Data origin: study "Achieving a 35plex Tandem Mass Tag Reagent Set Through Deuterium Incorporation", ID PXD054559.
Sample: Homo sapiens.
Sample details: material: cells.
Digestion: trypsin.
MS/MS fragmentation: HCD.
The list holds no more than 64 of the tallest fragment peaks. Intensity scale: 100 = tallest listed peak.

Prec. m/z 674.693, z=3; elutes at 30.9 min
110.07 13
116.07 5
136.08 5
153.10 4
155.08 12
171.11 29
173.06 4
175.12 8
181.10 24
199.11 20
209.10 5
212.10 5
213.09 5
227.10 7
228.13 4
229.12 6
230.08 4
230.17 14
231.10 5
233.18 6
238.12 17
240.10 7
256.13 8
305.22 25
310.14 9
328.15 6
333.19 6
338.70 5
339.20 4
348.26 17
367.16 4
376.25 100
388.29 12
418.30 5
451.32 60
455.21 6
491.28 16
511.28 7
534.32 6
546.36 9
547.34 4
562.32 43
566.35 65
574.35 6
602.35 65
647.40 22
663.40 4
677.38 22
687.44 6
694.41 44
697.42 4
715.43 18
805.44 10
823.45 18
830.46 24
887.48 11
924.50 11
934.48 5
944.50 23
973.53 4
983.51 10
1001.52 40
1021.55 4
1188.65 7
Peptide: [TMTpro]-APELDGGGPTEQDK[TMTpro] - 0.99
Monoisotopic mass: 2021.0562 Da | Intensity explained: 78% | Bonds covered: 12 of 13 | Protein: Ral GTPase-activating protein subunit alpha-2 (RALGAPA2, Q2PPJ7) | Location: 346-359 | Taxon: Homo sapiens | Neutral mass: 2021.057 Da | Stretches of unproven order: P2-E3
Fragment ions: 155.08: internal-GP | 171.11: internal-PT-CO | 173.06: internal-DG | 181.10: internal-PT-H2O | 199.11: internal-PT | 212.10: internal-GGP | 213.09: internal-TE-H2O | 227.10: internal-PE | 229.12: internal-LD | 230.08: internal-DGG | 231.10: internal-TE | 238.12: internal-GPT-H2O | 256.13: internal-GPT | 305.22: tag ion | 310.14: internal-PTE-H2O | 328.15: internal-PTE | 338.70: y3-H2O++ | 348.26: a1+ | 376.25: b1+ | 451.32: y1+ | 455.21: internal-PELD | 511.28: y6++ | 566.35: y2+ | 574.35: a3+ | 602.35: b3+ | 677.38: y3-NH3+ | 687.44: a4+ | 694.41: y3+ | 697.42: b4-H2O+ | 715.43: b4+ | 805.44: y4-H2O+ | 823.45: y4+ | 830.46: b5+ | 887.48: b6+ | 924.50: y5+ | 944.50: b7+ | 973.53: a8+ | 983.51: b8-H2O+ | 1001.52: b8+ | 1021.55: y6+